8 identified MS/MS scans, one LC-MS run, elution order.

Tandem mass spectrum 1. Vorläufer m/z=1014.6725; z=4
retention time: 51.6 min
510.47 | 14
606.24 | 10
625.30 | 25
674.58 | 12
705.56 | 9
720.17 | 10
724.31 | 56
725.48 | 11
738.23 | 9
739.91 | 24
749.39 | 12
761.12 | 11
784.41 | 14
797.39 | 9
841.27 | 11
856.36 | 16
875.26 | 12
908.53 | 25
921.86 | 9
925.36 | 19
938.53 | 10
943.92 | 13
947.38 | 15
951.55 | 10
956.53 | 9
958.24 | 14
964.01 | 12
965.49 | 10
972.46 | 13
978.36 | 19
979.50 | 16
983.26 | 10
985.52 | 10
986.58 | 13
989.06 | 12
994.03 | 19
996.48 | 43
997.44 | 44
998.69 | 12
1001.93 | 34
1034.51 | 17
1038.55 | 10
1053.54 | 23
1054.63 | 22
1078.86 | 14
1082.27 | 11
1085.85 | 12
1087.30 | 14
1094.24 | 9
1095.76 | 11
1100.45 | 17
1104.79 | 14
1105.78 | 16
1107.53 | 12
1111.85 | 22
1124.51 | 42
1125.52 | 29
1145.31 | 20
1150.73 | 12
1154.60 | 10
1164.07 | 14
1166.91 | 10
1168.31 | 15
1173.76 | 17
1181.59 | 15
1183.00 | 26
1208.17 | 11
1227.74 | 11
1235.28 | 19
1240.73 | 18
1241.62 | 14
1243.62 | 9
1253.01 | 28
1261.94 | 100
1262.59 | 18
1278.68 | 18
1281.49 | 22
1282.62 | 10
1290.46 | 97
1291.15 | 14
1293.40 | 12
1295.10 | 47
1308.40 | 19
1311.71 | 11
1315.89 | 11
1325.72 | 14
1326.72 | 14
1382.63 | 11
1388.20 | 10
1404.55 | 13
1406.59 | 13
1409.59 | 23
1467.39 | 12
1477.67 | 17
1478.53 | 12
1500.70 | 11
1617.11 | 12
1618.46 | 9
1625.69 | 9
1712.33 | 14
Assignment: MYENMQQQAGPQAGPGPDMGGAGASSQGANNDDVVDGDYR
Assignment confidence: 0.90
PTMs: none
Source protein: Chaperone protein DnaK (dnaK, A0A1M5Z975)
Location: 583-622
Explained peaks: y(5) 625.30, y(6) 724.31, y(8) 938.53, y(9) 1053.54, y(11) 1281.49, y(13) 1409.59, y(26) 2+ 1261.94, y(27) 2+ 1290.46, y(28) 2+ 1325.72, b(6) 797.39, b(7) 925.36, b(9) 1124.51, b(10) 1181.59, b(12) 1406.59, b(13) 1477.67, b(29) 2+ 1388.20, b(33) 2+ 1617.11, y(6) iso1 725.48, b(9) iso1 1125.52, y(11) iso1 1282.62, b(13) iso1 1478.53

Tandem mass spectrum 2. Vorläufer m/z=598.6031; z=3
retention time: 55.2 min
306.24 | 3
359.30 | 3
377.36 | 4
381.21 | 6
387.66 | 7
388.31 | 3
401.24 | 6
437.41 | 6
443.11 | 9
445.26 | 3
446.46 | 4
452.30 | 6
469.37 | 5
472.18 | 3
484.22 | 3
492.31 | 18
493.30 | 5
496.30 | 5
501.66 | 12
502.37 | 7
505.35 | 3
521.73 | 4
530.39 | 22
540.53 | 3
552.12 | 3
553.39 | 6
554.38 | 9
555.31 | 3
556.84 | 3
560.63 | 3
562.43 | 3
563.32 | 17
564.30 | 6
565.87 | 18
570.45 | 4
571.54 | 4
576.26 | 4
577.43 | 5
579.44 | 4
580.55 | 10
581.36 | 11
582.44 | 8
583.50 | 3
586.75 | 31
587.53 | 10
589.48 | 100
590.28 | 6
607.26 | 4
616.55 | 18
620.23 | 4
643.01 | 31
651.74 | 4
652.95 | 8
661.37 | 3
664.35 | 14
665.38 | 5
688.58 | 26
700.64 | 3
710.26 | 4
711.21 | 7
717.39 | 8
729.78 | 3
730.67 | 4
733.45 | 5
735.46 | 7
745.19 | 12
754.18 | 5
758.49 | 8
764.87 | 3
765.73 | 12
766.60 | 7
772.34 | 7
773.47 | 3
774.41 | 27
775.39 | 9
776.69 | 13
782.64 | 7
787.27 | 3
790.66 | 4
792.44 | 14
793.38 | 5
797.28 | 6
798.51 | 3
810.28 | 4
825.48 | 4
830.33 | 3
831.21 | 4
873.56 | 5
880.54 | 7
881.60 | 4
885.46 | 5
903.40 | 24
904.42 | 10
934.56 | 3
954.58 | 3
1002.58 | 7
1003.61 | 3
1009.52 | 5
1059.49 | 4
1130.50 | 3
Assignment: DPGMAQATMVGATADAMR
Assignment confidence: 0.99
PTMs: none
Source protein: Membrane protease subunit, stomatin/prohibitin family, contains C-terminal Zn-ribbon domain (SAMN02745229_00391, A0A1M5ST47)
Location: 283-300
Explained peaks: y(2) 306.24, y(4) 492.31, y(5) 563.32, y(6) 664.35, y(7) 735.46, y(8) 792.44, b(4) 401.24, b(5) 472.18, b(8) 772.34, b(9) 903.40, b(10) 1002.58, b(10) 2+ 501.66, b(11) 1059.49, b(11) 2+ 530.39, b(12) 1130.50, b(12) 2+ 565.87, b(13) 2+ 616.55, b(16) 2+ 745.19, y(7)-H2O 717.39, y(8)-H2O 774.41, y(14)-H2O 2+ 688.58, b(14)-H2O 2+ 643.01, y(4) iso1 493.30, y(5) iso1 564.30, y(6) iso1 665.38, b(8) iso1 773.47, y(8) iso1 793.38, b(9) iso1 904.42, b(10) iso1 1003.61

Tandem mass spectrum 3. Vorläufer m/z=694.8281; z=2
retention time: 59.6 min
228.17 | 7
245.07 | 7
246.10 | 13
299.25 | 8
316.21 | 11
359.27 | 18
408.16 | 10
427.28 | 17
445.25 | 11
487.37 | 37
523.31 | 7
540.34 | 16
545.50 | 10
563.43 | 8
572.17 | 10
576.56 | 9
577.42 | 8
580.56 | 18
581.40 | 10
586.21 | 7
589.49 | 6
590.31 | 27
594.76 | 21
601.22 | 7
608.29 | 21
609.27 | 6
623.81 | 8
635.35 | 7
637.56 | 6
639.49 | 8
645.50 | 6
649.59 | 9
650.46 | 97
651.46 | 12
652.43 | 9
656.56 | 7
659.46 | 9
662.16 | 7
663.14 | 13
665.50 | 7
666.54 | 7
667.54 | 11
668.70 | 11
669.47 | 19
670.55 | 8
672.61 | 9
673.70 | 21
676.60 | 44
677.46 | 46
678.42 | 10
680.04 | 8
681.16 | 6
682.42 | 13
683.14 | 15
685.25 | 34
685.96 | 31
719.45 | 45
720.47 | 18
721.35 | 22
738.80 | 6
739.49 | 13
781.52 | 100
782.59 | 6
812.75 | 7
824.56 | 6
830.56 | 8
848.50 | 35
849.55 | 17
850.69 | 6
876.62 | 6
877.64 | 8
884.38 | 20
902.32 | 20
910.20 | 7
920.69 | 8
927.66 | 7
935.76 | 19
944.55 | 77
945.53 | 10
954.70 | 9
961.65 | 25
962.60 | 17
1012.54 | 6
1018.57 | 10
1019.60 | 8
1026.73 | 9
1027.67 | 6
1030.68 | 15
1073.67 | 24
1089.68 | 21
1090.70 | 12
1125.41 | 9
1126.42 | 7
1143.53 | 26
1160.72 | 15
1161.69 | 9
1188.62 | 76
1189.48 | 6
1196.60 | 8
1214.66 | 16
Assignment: SIDEYMYQIAR
Assignment confidence: 0.99
PTMs: none
Source protein: ATP-dependent 6-phosphofructokinase (pfkA, A0A1M6AIZ5)
Location: 310-320
Explained peaks: y(2) 246.10, y(3) 359.27, y(4) 487.37, y(5) 650.46, y(6) 781.52, y(7) 944.55, y(8) 1073.67, y(9) 1188.62, b(3) 316.21, b(4) 445.25, b(5) 608.29, b(6) 739.49, b(7) 902.32, b(9) 1143.53, b(10) 1214.66, y(2)-H2O 228.17, b(3)-NH3 299.25, b(4)-H2O 427.28, b(5)-H2O 590.31, b(6)-H2O 721.35, b(7)-H2O 884.38, b(8)-H2O 1012.54, b(10)-H2O 1196.60, precursor-H2O 2+ 685.96, b(5) iso1 609.27, y(5) iso1 651.46, y(6) iso1 782.59, y(7) iso1 945.53, y(9) iso1 1189.48

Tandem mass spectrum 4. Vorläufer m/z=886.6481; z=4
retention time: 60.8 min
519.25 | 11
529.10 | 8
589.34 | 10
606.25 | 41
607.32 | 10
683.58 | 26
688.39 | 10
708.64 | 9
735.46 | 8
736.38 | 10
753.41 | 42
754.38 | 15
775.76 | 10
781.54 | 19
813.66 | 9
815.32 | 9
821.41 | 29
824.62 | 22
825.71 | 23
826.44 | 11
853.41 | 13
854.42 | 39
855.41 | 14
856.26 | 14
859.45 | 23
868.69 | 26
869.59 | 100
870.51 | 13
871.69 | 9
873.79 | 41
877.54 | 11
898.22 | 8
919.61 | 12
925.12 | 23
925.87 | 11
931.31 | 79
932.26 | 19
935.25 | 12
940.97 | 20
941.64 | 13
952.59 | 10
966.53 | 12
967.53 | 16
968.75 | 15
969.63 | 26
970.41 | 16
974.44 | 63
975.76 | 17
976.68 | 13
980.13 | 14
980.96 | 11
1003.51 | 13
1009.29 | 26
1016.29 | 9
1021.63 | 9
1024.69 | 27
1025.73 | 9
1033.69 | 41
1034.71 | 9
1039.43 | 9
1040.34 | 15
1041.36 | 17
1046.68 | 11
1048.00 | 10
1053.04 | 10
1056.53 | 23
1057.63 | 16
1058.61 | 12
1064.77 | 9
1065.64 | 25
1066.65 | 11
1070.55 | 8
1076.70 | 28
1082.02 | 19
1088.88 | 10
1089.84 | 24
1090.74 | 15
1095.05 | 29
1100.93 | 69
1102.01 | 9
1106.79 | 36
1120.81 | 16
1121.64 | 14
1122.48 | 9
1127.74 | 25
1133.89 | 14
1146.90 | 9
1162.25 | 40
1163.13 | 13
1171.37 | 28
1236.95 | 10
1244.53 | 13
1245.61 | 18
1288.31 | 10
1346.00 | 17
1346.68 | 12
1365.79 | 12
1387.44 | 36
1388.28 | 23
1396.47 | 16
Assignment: ILYNDSPYVGNEIDSDNKSDTFSDTFSNSGNK
Assignment confidence: 0.99
PTMs: none
Source protein: tetrahydrofolate synthase (SAMN02745229_01951, A0A1M5Z306)
Location: 257-288
Explained peaks: y(5) 519.25, y(6) 606.25, y(7) 753.41, y(8) 854.42, y(10) 1056.53, y(19) 2+ 1033.69, y(30) 3+ 1106.79, b(8) 966.53, b(9) 1065.64, b(20) 2+ 1120.81, b(21) 2+ 1171.37, b(23) 2+ 1288.31, y(6)-NH3 589.34, y(7)-NH3 736.38, b(6)-H2O 688.39, b(21)-H2O 2+ 1162.25, y(6) iso1 607.32, y(7) iso1 754.38, y(8) iso1 855.41, y(10) iso1 1057.63, b(9) iso1 1066.65

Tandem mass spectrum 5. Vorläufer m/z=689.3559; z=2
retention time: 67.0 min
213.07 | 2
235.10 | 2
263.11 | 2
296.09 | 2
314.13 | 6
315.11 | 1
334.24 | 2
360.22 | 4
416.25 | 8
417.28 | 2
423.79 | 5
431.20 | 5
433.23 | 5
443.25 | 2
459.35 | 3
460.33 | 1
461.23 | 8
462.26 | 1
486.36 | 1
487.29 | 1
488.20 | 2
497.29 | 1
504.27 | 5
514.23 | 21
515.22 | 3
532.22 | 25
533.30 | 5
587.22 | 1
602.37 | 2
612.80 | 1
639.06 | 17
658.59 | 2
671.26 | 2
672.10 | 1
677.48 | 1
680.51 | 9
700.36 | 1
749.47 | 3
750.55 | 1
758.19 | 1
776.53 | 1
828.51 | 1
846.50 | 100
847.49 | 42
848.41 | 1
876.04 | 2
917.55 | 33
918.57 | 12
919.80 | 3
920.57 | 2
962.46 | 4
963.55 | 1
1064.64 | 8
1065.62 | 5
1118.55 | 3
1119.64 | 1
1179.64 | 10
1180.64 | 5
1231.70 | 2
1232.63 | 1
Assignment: TPDFAPFADGVIK
Assignment confidence: 0.99
PTMs: none
Source protein: Aspartate--tRNA ligase (aspS, A0A1M6BWM7)
Location: 308-320
Explained peaks: y(4) 416.25, y(6) 602.37, y(7) 749.47, y(8) 846.50, y(8) 2+ 423.79, y(9) 917.55, y(9) 2+ 459.35, y(10) 1064.64, y(11) 1179.64, y(12) 2+ 639.06, b(3) 314.13, b(4) 461.23, b(5) 532.22, b(9) 962.46, b(11) 1118.55, b(12) 1231.70, b(3)-H2O 296.09, b(4)-H2O 443.25, b(5)-H2O 514.23, a(4) 433.23, a(5) 504.27, precursor-H2O 2+ 680.51, y(4) iso1 417.28, b(4) iso1 462.26, b(5) iso1 533.30, y(7) iso1 750.55, y(9) iso1 918.57, b(9) iso1 963.55, y(10) iso1 1065.62, b(11) iso1 1119.64, y(11) iso1 1180.64, b(12) iso1 1232.63

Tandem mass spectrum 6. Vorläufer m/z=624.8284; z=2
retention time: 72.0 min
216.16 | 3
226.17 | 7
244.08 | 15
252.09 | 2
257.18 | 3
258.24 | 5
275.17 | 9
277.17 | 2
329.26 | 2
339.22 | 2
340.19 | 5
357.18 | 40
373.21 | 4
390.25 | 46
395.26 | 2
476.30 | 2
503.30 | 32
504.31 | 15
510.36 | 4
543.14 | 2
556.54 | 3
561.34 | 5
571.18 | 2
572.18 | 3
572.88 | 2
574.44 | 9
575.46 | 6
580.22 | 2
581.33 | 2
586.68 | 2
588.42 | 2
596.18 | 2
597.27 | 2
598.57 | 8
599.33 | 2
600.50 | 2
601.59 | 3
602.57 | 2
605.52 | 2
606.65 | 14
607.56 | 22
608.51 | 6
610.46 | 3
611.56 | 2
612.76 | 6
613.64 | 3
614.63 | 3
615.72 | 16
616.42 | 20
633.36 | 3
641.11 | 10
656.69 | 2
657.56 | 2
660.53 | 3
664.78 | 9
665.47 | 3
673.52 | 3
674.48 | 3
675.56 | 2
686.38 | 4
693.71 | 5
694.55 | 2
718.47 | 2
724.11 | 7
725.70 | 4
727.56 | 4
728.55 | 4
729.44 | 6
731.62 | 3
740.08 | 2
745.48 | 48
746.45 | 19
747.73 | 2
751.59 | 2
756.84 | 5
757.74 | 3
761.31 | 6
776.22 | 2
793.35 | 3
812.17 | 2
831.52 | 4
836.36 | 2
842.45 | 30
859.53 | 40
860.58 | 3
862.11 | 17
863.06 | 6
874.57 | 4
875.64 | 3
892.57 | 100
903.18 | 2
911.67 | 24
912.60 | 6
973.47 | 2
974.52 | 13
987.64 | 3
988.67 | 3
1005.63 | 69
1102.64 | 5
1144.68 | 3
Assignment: NELFELLDQK
Assignment confidence: 0.99
PTMs: none
Source protein: Dynamin family protein (SAMN02745229_01128, A0A1M5WQX2)
Location: 285-294
Explained peaks: y(2) 275.17, y(3) 390.25, y(4) 503.30, y(5) 616.42, y(6) 745.48, y(7) 892.57, y(8) 1005.63, b(2) 244.08, b(3) 357.18, b(4) 504.31, b(5) 633.36, b(6) 746.45, b(7) 859.53, b(8) 974.52, b(9) 1102.64, y(2)-H2O 257.18, y(2)-NH3 258.24, y(7)-H2O 874.57, y(8)-H2O 987.64, b(2)-H2O 226.17, b(3)-H2O 339.22, b(3)-NH3 340.19, b(6)-NH3 729.44, b(7)-NH3 842.45, a(2) 216.16, a(3) 329.26, a(4) 476.30, a(6) 718.47, a(7) 831.52, precursor-H2O 2+ 615.72, b(7) iso1 860.58, y(7)-H2O iso1 875.64

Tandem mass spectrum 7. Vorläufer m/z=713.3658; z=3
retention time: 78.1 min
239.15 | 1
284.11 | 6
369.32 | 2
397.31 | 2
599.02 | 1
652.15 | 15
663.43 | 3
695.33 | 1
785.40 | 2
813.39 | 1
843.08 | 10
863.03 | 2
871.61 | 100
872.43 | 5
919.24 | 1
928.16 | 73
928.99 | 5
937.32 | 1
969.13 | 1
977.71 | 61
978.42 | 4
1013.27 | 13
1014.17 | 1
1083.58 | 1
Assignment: IAVLGDMLELGDLEEDLHR
Assignment confidence: 0.99
PTMs: none
Source protein: UDP-N-acetylmuramoyl-tripeptide--D-alanyl-D-alanine ligase (murF, A0A1M5Z744)
Location: 372-390
Explained peaks: y(9) 1083.58, y(11) 2+ 663.43, y(14) 2+ 843.08, y(15) 2+ 871.61, y(16) 2+ 928.16, y(17) 2+ 977.71, y(18) 2+ 1013.27, b(3) 284.11, b(4) 397.31, b(8) 813.39, y(17) 3+ or y(5)-NH3 652.15

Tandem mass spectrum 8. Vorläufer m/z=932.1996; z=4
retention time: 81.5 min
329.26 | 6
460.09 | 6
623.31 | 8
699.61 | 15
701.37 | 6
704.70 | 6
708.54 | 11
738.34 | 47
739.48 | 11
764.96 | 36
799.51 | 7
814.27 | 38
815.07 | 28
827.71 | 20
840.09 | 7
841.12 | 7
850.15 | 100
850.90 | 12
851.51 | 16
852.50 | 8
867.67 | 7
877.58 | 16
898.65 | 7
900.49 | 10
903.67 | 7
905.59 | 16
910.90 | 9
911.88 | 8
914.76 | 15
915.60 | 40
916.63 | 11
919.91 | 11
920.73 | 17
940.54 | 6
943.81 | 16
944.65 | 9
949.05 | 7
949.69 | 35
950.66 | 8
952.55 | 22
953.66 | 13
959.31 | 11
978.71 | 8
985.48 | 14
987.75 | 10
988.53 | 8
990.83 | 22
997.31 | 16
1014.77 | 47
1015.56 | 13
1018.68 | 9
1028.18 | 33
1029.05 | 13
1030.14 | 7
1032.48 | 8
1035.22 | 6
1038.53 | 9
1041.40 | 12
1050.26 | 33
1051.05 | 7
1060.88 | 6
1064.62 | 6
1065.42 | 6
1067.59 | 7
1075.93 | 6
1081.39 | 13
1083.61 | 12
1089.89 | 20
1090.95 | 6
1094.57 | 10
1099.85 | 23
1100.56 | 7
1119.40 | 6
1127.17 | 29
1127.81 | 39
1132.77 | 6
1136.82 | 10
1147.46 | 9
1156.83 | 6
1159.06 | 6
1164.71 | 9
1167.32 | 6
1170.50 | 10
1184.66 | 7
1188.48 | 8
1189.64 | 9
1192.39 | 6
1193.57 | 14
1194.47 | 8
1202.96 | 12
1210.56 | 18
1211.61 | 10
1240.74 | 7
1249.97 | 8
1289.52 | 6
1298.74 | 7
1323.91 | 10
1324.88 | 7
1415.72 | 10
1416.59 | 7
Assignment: LFNYYGAADAETVIVAMGSVNDTIEETIDYLEAK
Assignment confidence: 0.99
PTMs: none
Source protein: Pyruvate:ferredoxin oxidoreductase (SAMN02745229_01393, A0A1M5XY24)
Location: 260-293
Explained peaks: y(4) 460.09, y(5) 623.31, y(6) 738.34, y(7) 851.51, y(8) 952.55, y(9) 1081.39, y(10) 1210.56, y(14) 2+ 827.71, y(16) 2+ 920.73, y(17) 2+ 949.05, y(18) 2+ 1014.77, y(19) 2+ 1050.26, y(20) 2+ 1099.85, b(5) 701.37, b(8) 900.49, b(13) 1415.72, b(14) 2+ 764.96, b(16) 2+ 850.15, b(17) 2+ 915.60, b(19) 2+ 987.75, y(3)-H2O 329.26, y(9)-NH3 1064.62, b(19)-H2O 2+ 978.71, b(20)-H2O 2+ 1028.18, y(6) iso1 739.48, y(7) iso1 852.50, y(8) iso1 953.66, y(10) iso1 1211.61, b(13) iso1 1416.59

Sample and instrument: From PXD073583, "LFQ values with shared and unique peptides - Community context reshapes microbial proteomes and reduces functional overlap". Synthetic consortia of gut-derived bacteria were grown as single cultures, pairwise cultures and four-member communities in YCFA medium with wheat straw fiber or fructose as the carbon source. Proteomes of cell pellets and supernatants were profiled to test how community partners, versus carbon source, shape each species' protein abundance and functional overlap. enzyme=trypsin. Which fragmentation method? CID. Expect fragment mass errors of up to 0.5 m/z.